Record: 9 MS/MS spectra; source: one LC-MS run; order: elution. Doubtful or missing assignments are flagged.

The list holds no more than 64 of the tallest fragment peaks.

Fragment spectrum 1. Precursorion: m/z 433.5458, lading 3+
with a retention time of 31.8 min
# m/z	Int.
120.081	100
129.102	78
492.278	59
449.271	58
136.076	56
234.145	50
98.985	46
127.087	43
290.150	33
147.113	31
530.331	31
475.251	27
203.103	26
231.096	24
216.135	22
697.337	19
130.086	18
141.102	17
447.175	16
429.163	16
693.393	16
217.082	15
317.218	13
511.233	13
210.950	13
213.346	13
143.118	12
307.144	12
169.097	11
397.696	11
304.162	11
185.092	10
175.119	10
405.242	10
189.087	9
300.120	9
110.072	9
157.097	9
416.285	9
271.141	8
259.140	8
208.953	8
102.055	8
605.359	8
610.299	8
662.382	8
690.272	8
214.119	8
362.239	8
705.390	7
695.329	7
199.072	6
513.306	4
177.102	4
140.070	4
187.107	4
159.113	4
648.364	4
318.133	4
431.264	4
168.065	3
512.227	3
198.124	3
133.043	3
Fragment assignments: 147.113 (y1), 234.145 (y2), 405.242 (y3), 492.278 (y4), 648.364 (y6), 705.390 (y7), 231.096 (b2), 318.133 (b3), 447.175 (b4), 129.102 (y1-H2O), 130.086 (y1-NH3), 216.135 (y2-H2O), 475.251 (y4-NH3), 300.120 (b3-H2O), 429.163 (b4-H2O), 690.272 (b7-H2O), 203.103 (a2), 214.119 (internal GGV), 102.055 (imm. E), 120.081 (imm. F)
Assignment: TESEFGGVSK[+43.0058]SK (prob. 0.90)
Formula: C54H87N15O22; Precursor error: +0.4 ppm; Precursor neutral mass: 1297.616 Da

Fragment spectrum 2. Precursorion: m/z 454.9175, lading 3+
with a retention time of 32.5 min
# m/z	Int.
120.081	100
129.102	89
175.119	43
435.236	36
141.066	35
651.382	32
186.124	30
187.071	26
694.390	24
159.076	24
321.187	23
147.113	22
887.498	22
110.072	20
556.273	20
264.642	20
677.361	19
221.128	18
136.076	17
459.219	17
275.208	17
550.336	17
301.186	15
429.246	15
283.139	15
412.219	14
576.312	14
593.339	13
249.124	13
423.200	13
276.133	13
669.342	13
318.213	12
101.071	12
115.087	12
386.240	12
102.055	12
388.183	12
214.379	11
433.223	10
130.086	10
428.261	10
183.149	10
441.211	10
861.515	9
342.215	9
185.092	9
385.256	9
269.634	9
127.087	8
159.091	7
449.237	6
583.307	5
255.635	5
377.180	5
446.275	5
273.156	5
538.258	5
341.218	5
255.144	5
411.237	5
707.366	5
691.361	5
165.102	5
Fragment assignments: 147.113 (y1), 318.213 (y2), 446.275 (y3), 593.339 (y4), 694.390 (y5), 187.071 (b2), 459.219 (b5), 556.273 (b6), 129.102 (y1-H2O), 130.086 (y1-NH3), 301.186 (y2-NH3), 428.261 (y3-H2O), 429.246 (y3-NH3), 576.312 (y4-NH3), 677.361 (y5-NH3), 887.498 (y7-NH3), 441.211 (b5-H2O), 538.258 (b6-H2O), 269.634 (b6-H2O^2), 159.076 (a2), 449.237 (precursor-NH3^3), 255.144 (internal GKS-H2O), 273.156 (internal GKS), 377.180 (internal TFQ), 388.183 (internal DGKS), 101.071 (imm. Q), 120.081 (imm. F)
Assignment: ADGKSPITFQK[+43.0058]K (prob. 0.90)
Formula: C60H99N17O19; Precursor error: +0.3 ppm; Precursor neutral mass: 1361.731 Da

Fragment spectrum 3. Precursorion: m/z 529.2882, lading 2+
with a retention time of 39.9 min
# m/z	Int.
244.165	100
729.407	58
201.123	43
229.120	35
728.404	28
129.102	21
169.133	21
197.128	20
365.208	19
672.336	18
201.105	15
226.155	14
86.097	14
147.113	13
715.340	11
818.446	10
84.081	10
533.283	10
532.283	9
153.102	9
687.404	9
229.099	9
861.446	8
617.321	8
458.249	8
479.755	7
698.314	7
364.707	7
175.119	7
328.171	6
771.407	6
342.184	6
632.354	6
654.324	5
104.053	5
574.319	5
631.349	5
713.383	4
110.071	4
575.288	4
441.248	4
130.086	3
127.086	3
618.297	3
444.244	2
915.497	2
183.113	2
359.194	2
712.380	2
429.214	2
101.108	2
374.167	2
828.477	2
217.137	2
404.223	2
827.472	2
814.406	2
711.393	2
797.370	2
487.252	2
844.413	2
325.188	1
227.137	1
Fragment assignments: 147.113 (y1), 244.165 (y2), 359.194 (y3), 617.321 (y5), 861.446 (y7), 479.755 (y8^2), 197.128 (b2), 328.171 (b3), 441.248 (b4), 814.406 (b7), 129.102 (y1-H2O), 130.086 (y1-NH3), 226.155 (y2-H2O), 227.137 (y2-NH3), 713.383 (y6-NH3), 844.413 (y7-NH3), 169.133 (a2), 342.184 (internal PML), 374.167 (internal SK[+43.0058]D), 429.214 (internal PMLS), 487.252 (internal LSK[+43.0058]D), 715.340 (internal PMLSK[+43.0058]D), 84.081 (imm. K-NH3), 86.097 (imm. L/I), 101.108 (imm. K), 104.053 (imm. M)
Assignment: VPMLSK[+43.0058]DPK (prob. 0.55); alternatively [+43.0058]-VPMLSKDPK (prob. 0.10)
Precursor neutral mass: 1056.562 Da

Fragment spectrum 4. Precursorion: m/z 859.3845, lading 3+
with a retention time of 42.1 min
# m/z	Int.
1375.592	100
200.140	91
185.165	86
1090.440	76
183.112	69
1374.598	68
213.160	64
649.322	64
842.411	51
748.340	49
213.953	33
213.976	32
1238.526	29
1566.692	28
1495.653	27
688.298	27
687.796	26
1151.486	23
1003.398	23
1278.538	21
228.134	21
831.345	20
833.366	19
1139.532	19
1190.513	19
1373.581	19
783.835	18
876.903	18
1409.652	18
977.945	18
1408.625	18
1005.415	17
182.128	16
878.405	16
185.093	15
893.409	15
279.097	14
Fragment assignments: 649.322 (y6), 1151.486 (y11), 1238.526 (y12), 1408.625 (y14), 1495.653 (y15), 748.340 (y15^2), 1566.692 (y16), 876.903 (y18^2), 977.945 (y20^2), 228.134 (b2), 200.140 (a2)
Assignment: QVYDDTTSVASGLSGSDQDSGRSDK picked at isotope +1 (prob. 0.90)
Formula: C102H163N31O47; Precursor neutral mass: 2575.132 Da (M+1 peak)

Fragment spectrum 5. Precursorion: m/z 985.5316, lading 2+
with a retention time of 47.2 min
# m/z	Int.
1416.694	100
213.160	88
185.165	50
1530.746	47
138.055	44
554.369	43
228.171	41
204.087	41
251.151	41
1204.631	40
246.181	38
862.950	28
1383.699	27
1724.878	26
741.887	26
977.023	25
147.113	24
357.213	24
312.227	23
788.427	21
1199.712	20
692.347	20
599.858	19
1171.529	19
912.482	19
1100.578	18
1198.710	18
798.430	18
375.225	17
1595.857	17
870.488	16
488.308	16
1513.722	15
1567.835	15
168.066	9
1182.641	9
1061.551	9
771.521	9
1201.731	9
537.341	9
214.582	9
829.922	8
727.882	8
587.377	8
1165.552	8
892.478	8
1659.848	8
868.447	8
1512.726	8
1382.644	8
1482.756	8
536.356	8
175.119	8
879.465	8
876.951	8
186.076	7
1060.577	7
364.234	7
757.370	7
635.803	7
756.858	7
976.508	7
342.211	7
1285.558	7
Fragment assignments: nothing assigned
Assignment: none found
Precursor neutral mass: 1969.049 Da

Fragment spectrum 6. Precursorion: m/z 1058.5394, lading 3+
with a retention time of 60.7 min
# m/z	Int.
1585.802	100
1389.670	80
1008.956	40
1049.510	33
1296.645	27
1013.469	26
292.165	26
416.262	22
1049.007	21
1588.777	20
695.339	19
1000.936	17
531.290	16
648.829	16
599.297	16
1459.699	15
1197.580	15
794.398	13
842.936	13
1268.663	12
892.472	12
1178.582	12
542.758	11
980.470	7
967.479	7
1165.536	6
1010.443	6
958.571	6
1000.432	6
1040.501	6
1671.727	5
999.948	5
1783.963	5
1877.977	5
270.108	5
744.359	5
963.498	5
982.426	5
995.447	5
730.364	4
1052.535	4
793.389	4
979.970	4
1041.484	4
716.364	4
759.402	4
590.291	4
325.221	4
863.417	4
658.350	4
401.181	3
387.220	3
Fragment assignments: 416.262 (y3), 531.290 (y4), 759.402 (y6), 963.498 (y8), 1178.582 (y10), 1389.670 (y12), 695.339 (y12^2), 1585.802 (y14), 793.389 (y14^2), 401.181 (b3), 744.359 (b7), 1013.469 (b10), 1197.580 (b12), 599.297 (b12^2), 1296.645 (b13), 648.829 (b13^2), 1459.699 (b14), 730.364 (b14^2), 794.398 (b15^2), 842.936 (b16^2), 1783.963 (b17), 892.472 (b17^2), 995.447 (b10-H2O), 590.291 (b12-H2O^2), 716.364 (a7), 1268.663 (a13), 1052.535 (precursor-NH3^3), 270.108 (internal PGD), 292.165 (internal YK), 325.221 (internal KPV)
Assignment: ERDKGASPGDIAVYKPVPNSQGFLDDLQR picked at isotope +1 (prob. 0.99)
Formula: C138H218N40O46; Precursor neutral mass: 3172.596 Da (M+1 peak)

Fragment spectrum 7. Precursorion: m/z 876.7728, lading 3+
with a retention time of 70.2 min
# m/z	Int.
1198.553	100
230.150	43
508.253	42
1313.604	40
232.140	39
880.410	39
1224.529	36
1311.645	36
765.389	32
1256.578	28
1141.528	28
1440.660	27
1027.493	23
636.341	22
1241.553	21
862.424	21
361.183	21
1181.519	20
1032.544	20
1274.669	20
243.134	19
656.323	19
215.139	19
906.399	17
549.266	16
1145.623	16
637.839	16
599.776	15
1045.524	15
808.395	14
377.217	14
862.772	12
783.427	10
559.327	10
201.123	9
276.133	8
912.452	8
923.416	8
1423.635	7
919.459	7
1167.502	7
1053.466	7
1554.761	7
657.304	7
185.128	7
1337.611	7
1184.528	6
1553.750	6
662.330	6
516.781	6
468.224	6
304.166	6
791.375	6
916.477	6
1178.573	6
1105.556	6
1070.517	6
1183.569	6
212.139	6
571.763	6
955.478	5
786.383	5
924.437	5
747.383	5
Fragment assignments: nothing assigned
Assignment: none found
Precursor neutral mass: 2627.297 Da

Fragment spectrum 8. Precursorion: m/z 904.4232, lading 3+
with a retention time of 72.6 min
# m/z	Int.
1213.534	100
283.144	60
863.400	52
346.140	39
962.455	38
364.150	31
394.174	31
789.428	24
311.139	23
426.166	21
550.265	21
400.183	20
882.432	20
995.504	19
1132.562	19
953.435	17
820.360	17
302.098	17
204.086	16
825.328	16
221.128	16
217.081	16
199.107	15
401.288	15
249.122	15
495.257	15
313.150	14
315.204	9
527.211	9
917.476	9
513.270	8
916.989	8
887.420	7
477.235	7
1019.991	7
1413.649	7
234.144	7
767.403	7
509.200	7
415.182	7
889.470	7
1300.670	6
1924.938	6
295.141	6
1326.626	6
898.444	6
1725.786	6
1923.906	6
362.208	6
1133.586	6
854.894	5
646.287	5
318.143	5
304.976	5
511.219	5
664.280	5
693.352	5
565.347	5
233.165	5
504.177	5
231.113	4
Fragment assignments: 234.144 (y2), 394.174 (y3), 550.265 (y5), 825.328 (y7), 953.435 (y8), 1213.534 (y10), 1326.626 (y11), 1413.649 (y12), 1725.786 (y15), 863.400 (y15^2), 1923.906 (y17), 962.455 (y17^2), 311.139 (b2), 426.166 (b3), 527.211 (b4), 854.894 (y15-NH3^2), 509.200 (b4-H2O), 283.144 (a2), 199.107 (internal PT), 217.081 (internal DT), 221.128 (internal TF-CO), 231.113 (internal TF-H2O), 249.122 (internal TF), 295.141 (internal PTN-H2O), 313.150 (internal PTN), 346.140 (internal FDT-H2O), 362.208 (internal TFI), 364.150 (internal FDT), 400.183 (internal PTNS), 477.235 (internal DTFI), 511.219 (internal FDTF), 513.270 (internal PTNSL), 664.280 (internal PYKC[+57.0215]D)
Assignment: YFDTFIPTPTNSLPYKC[+57.0215]DGVC[+57.0215]SK picked at isotope +1 (prob. 0.99)
Formula: C122H180N28O38S2; Precursor neutral mass: 2710.248 Da (M+1 peak)

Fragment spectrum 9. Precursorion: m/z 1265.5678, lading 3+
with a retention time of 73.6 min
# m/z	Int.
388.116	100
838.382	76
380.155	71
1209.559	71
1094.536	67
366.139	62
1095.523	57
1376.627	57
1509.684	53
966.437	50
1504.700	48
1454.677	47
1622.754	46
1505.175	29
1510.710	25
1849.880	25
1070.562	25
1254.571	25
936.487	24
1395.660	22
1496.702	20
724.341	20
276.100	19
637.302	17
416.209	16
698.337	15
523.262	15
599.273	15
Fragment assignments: 523.262 (y4), 637.302 (y5), 724.341 (y6), 838.382 (y7), 966.437 (y8), 1094.536 (y9), 1209.559 (y10), 1395.660 (y11), 698.337 (y11^2), 1509.684 (y12), 1622.754 (y13), 1849.880 (y15), 1254.571 (y22^2), 1504.700 (y27^2), 276.100 (b2), 388.116 (b3-NH3)
Assignment: QM[+15.9949]EFSFTGVNEGESVNGDLNLNWDKQNSNSNFR picked at isotope +1 (prob. 0.40); alternatively QM[+15.9949]EFSFTGVN[+0.9840]EGESVNGDLNLNWDKQNSNSNFR (prob. 0.30); alternatively QM[+15.9949]EFSFTGVNEGESVN[+0.9840]GDLNLNWDKQNSNSNFR (prob. 0.10)
Precursor neutral mass: 3793.682 Da (M+1 peak)

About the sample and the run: Derived from Dreissena polymorpha. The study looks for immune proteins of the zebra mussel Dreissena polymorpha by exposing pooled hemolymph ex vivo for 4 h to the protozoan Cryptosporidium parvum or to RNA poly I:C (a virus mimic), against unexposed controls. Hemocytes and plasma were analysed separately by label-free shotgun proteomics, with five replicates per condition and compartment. The digesting enzyme was trypsin. Acquired on Q Exactive HF.